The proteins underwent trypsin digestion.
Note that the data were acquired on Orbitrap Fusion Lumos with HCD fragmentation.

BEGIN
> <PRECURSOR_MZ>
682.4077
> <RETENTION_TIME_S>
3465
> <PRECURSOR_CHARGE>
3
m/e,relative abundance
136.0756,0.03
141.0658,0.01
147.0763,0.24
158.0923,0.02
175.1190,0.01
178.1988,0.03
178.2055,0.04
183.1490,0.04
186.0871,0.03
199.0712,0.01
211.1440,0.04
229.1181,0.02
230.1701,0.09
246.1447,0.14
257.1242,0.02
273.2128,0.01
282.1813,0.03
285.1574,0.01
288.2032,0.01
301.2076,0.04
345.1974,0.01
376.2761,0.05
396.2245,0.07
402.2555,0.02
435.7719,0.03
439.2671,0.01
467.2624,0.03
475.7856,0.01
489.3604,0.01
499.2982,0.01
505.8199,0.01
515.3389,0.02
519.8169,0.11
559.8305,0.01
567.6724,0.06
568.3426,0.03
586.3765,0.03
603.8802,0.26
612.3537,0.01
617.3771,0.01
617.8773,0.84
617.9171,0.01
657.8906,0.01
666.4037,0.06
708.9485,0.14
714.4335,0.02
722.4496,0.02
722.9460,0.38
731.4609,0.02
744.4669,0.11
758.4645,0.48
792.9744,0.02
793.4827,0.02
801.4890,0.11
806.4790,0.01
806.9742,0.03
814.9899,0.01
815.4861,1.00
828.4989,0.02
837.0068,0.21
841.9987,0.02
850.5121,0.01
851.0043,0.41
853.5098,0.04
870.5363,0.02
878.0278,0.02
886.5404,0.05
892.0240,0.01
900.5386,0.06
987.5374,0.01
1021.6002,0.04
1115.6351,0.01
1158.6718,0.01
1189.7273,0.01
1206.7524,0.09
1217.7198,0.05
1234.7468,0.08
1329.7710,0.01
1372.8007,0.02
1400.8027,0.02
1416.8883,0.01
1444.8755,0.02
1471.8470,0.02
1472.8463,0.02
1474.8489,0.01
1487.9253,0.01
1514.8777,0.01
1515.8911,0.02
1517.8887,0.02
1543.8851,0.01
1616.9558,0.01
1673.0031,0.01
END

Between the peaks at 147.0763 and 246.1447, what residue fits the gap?
Between the peaks lies a gap of 99.0684, matching valine (V), for which the residue mass is 99.0684.

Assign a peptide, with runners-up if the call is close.
(tmt)-ATLAQRPAPVPLANAVVQ (99%)

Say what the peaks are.
815.49  b14++
617.88  b10++
758.46  b13++
851.00  b15++
722.95  b12++
147.08  y1+
246.14  y2+
519.82  b8++
1206.75  a10+
230.17  whole tag
1234.75  b10+
396.22  int. PLAN
900.54  b16++
666.40  b11++
1217.72  b10-NH3+
211.14  int. PL
853.51  b6-NH3+
183.15  int. PL-CO
301.21  b1+
1021.60  b8-NH3+
282.18  int. PLA
186.09  int. AN
586.38  b4+
806.97  b14-NH3++
435.77  b6++
568.34  b9++
467.26  int. PLANA
402.26  b2+
870.54  b6+
515.34  b3+
714.43  b5+
229.12  y2-NH3+
158.09  int. AN-CO
842.00  b15-H2O++
257.12  int. ANA
1444.88  b12+
1416.89  a12+
273.21  a1+
475.79  b7-NH3++
559.83  b9-NH3++
892.02  b16-NH3++
285.16  int. NAV
806.48  b14-H2O++
657.89  b11-NH3++

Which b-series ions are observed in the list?
b1, b2, b3, b4, b5, b6, b8, b9, b10, b11, b12, b13, b14, b15 and b16.

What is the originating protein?
MYG1 exonuclease (Myg1, Q9JK81), residues 363 to 380.

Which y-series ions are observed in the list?
y1 and y2.